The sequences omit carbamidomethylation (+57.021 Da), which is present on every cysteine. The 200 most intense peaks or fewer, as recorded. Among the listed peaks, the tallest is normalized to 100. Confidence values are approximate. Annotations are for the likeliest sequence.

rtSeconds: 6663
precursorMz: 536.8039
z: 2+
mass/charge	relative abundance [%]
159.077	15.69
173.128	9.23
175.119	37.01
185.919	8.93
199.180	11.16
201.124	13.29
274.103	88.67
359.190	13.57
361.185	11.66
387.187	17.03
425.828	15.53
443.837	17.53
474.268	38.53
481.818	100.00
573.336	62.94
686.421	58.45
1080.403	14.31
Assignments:
- 159.077: b2+
- 175.119: y1+
- 274.103: b3+
- 359.190: a4+
- 361.185: y3+
- 387.187: b4+
- 474.268: y4+
- 573.336: y5+
- 686.421: y6+
Leading candidate: TGDIIVLGER (99%)
Calculated mass: 1071.5924 Da
Intensity explained: 64%
Precursor neutral mass: 1071.593 Da

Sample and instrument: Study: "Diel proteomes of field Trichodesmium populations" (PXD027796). The sample was digested using trypsin. For these measurements the instrument was Q Exactive HF.